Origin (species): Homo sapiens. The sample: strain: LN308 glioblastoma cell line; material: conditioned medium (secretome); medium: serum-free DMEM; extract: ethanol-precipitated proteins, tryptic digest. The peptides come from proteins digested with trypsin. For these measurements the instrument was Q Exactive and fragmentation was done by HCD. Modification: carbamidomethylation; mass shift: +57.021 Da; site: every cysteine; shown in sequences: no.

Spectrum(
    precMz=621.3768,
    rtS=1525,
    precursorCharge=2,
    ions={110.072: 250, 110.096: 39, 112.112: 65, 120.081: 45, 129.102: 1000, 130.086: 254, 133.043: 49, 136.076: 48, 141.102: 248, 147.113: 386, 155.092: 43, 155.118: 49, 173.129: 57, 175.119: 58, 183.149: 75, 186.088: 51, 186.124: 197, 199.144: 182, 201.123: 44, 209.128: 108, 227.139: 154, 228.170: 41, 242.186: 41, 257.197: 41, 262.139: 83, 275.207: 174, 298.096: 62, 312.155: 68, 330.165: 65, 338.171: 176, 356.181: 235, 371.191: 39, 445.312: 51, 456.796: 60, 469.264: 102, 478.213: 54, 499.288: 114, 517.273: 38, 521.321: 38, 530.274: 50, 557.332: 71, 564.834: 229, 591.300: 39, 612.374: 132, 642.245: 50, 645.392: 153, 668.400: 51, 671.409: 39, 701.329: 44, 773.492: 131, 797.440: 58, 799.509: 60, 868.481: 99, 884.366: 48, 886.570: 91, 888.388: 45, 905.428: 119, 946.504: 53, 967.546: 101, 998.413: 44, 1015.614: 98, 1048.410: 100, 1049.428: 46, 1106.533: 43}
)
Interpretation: [Delta:H(2)C(2)]-ISELKAEAVKK
Chance of being right: 0.50
Interpreted peaks:
129.102	y1-H2O+
147.113	y1+
130.086	y1-NH3+
356.181	b3+
199.144	a2+
338.171	b3-H2O+
275.207	y2+
227.139	b2+
645.392	y6+
612.374	p-H2O++
773.492	y7+
209.128	b2-H2O+
469.264	b4+
967.546	b9+
868.481	b8+
1015.614	y9+
886.570	y8+
557.332	y5-NH3+
312.155	internal SEL-H2O
330.165	internal SEL
112.112	a1+
797.440	b7+
668.400	b6+
445.312	y4+
257.197	y2-H2O+
242.186	internal LK
228.170	internal VK
371.191	internal AEAV